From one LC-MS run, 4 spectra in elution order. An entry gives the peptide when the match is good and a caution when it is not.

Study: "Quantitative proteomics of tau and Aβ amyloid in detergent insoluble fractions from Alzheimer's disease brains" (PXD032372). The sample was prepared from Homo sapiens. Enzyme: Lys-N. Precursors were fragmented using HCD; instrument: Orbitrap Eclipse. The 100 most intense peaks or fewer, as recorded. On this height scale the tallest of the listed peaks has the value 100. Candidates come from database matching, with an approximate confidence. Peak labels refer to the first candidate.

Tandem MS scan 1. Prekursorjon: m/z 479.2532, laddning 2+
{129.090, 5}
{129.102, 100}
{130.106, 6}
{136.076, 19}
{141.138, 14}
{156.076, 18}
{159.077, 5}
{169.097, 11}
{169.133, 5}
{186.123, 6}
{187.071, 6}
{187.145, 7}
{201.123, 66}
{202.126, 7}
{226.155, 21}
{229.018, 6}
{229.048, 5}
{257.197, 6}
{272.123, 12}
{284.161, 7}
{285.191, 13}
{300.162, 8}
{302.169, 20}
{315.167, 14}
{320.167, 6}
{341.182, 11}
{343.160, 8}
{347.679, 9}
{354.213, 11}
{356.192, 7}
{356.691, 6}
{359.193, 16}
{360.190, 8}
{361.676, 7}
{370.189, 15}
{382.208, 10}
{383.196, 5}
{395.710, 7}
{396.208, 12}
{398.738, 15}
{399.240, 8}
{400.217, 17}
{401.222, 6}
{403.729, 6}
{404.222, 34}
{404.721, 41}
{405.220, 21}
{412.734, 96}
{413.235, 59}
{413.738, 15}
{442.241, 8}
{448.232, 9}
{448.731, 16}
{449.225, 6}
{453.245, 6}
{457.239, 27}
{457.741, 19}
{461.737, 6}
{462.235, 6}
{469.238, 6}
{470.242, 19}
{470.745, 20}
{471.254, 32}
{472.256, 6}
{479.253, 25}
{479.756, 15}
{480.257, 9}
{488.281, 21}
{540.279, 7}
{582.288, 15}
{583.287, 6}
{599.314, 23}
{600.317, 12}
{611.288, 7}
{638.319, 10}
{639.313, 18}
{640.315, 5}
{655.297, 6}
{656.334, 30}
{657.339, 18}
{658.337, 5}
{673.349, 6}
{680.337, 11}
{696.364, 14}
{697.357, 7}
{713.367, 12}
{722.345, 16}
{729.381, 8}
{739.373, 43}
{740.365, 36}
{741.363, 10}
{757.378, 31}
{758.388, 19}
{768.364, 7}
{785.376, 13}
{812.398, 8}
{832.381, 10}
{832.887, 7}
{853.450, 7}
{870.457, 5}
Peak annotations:
mz,ion
201.12,y2
302.17,y3
359.19,y4
186.12,b2
285.19,b3
400.22,b4
471.25,b5
599.31,b6
300.16,b6(2+)
656.33,b7
757.38,b8
870.46,b9
284.16,y3-H2O
341.18,y4-H2O
469.24,y5-H2O
540.28,y6-H2O
655.30,y7-H2O
169.10,b2-NH3
382.21,b4-H2O
383.20,b4-NH3
453.25,b5-H2O
582.29,b6-NH3
638.32,b7-H2O
639.31,b7-NH3
739.37,b8-H2O
370.19,b8-H2O(2+)
257.20,a3
729.38,a8
470.24,parent-H2O(2+)
470.75,parent-NH3(2+)
479.25,parent(2+)
159.08,int(GT)
187.07,int(DA)
272.12,int(GVD)
343.16,int(GVDA)
202.13,y2 13C
401.22,b4 13C
472.26,b5 13C
479.76,parent(2+) 13C
480.26,parent(2+) 13C2
583.29,b6-NH3 13C
600.32,b6 13C
640.32,b7-NH3 13C
657.34,b7 13C
658.34,b7 13C2
758.39,b8 13C
Match: KGVDAQGTLS(-18.01) (weak); alternatively KGVDAQGT(-18.01)LS (weak)

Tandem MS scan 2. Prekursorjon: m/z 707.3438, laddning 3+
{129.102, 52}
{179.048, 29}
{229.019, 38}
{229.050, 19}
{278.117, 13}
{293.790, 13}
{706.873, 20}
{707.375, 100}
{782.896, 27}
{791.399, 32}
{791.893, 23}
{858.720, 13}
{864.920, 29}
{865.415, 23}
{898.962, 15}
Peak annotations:
mz,ion
179.05,y1
278.12,y2
791.40,b15(2+)
864.92,b16(2+)
782.90,b15-NH3(2+)
791.89,b15(2+) 13C
865.42,b16(2+) 13C
Match: KAVKSSEHINEGETAM(+15.99)LVC(+57.02) isolated at M+1 (weak)

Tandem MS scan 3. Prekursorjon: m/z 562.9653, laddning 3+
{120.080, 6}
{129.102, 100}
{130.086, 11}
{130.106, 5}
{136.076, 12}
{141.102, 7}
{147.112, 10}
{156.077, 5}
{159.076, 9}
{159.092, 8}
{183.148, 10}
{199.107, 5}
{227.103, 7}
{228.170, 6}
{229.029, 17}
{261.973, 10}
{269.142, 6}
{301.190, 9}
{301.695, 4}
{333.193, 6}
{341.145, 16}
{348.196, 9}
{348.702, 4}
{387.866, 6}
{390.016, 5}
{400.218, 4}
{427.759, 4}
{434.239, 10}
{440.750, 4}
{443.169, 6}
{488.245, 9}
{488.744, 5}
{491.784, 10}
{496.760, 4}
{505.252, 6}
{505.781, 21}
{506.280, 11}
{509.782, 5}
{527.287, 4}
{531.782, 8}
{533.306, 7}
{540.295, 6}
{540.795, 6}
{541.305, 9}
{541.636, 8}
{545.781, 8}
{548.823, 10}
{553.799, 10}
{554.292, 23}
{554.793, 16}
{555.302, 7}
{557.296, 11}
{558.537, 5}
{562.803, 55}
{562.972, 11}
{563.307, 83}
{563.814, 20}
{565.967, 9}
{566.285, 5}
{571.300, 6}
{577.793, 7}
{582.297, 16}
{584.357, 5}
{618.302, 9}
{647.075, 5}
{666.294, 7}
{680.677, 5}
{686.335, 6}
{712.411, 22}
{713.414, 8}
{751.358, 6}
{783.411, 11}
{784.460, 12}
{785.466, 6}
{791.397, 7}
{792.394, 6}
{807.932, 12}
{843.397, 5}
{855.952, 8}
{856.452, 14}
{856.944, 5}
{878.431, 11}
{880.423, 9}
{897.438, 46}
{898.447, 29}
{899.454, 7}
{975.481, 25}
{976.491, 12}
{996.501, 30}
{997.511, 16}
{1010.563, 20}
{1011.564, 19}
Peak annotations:
mz,ion
147.11,y1
333.19,y2
434.24,y3
533.31,y4
791.40,y6
878.43,y7
975.48,y8
488.25,y8(2+)
584.36,b4
712.41,b5
577.79,b9(2+)
129.10,y1-H2O
130.09,y1-NH3
348.20,b5-NH3(2+)
557.30,parent-NH3(3+)
159.09,imm W
130.11,y1-H2O 13C
488.74,y8(2+) 13C
713.41,b5 13C
792.39,y6 13C
976.49,y8 13C
Match: K(+57.02)RELQPSEEVTWK (very weak); alternatively KRE(+57.02)LQPSEEVTWK (very weak); alternatively (+57.02)-KRELQPSEEVTWK (very weak)

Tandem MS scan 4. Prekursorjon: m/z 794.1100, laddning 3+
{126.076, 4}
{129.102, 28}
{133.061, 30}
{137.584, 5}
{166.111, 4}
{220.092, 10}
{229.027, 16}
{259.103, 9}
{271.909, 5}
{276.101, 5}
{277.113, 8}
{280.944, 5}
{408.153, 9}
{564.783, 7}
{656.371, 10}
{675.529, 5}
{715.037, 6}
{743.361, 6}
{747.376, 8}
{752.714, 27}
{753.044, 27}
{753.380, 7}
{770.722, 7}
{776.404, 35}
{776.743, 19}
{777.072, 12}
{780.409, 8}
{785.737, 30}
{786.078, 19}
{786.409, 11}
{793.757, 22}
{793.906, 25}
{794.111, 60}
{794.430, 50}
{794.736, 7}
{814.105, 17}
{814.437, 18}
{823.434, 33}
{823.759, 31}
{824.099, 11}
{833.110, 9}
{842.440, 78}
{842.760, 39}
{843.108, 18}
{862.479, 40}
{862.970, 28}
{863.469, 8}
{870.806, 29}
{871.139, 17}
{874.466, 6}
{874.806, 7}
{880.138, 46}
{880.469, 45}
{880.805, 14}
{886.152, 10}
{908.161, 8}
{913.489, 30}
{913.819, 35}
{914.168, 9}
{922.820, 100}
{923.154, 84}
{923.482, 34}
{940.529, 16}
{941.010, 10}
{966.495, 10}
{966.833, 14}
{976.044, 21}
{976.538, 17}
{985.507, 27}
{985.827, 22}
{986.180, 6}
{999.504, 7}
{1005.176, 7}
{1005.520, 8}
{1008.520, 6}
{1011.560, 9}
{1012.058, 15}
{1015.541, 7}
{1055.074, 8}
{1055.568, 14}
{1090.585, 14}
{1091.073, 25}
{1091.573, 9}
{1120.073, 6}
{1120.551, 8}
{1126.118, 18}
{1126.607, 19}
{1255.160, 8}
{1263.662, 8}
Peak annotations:
mz,ion
862.48,y15(2+)
940.53,y17(2+)
976.04,y18(2+)
1011.56,y19(2+)
1055.07,y20(2+)
1090.59,y21(2+)
1126.12,y22(2+)
656.37,b8
976.54,y18(2+) 13C
1012.06,y19(2+) 13C
1055.57,y20(2+) 13C
Match: KAASAAGVPLEASGEQVRLQRQI isolated at M+1 (strong)
Matched intensity: 11%